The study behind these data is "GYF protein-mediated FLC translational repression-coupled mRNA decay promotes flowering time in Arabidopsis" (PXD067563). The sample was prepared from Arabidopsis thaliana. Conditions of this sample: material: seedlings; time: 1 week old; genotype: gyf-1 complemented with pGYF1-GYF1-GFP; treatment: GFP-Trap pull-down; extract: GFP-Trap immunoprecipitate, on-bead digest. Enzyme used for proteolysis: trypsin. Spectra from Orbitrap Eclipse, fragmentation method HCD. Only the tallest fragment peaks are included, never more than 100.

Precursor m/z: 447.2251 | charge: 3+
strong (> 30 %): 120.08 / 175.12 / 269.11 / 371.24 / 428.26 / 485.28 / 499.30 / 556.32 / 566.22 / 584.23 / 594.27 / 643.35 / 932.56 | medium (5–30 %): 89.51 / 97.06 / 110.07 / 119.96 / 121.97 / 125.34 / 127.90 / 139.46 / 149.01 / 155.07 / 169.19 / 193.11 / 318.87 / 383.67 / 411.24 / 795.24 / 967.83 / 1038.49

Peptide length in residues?
Peptide length = 13 residues.

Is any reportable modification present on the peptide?
No, nothing to report.

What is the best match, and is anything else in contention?
HMPMSLSGAGPVR (confidence 99%)

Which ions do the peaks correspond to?
b2 at 269.11, y6 at 556.32, y7 at 643.35, y1 at 175.12, y4 at 428.26, b5-H2O at 566.22, y5 at 499.30, b5 at 584.23, y3 at 371.24, y4-NH3 at 411.24, b7-H2O^2 at 383.67, imm(H) at 110.07

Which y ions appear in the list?
y1, y3, y4, y5, y6 and y7.

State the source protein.
Carbamoyl phosphate synthase arginine-specific large chain, chloroplastic (CARB, Q42601), residues 751 to 763 (shared; other genes: 3).